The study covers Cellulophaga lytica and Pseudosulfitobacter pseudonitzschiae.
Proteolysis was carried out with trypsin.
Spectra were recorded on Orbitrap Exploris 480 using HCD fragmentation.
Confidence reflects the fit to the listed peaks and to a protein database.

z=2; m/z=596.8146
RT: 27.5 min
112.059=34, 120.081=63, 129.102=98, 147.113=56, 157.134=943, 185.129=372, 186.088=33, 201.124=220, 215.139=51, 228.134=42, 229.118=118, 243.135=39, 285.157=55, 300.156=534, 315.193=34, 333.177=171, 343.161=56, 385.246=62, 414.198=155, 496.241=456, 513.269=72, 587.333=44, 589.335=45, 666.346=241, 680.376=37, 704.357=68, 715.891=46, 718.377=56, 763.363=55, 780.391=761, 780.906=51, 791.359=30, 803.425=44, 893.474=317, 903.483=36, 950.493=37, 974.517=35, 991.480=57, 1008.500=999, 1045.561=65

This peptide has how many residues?
It contains 11 residues.

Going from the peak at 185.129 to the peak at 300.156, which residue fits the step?
The spacing of 115.027 matches aspartate (D), whose residue mass is 115.027.

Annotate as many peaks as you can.
147.113 y1
333.177 y3
496.241 y4
666.346 y6
780.391 y7
893.474 y8
1008.500 y9
185.129 b2
300.156 b3
129.102 y1-H2O
763.363 y7-NH3
991.480 y9-NH3
157.134 a2
186.088 internal NA
201.124 internal LD-CO
229.118 internal LD
285.157 internal NAV
343.161 internal DIN
414.198 internal DINA

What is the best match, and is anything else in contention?
ALDINAVYGEK
Confidence: almost certain, 99%
Another precursor seems to contribute: GGIEAWKAAGKEVDSLR, charge 3, m/z 596.32; its peaks: b3 228.134, y5 589.335, y6 718.377, y10 1045.561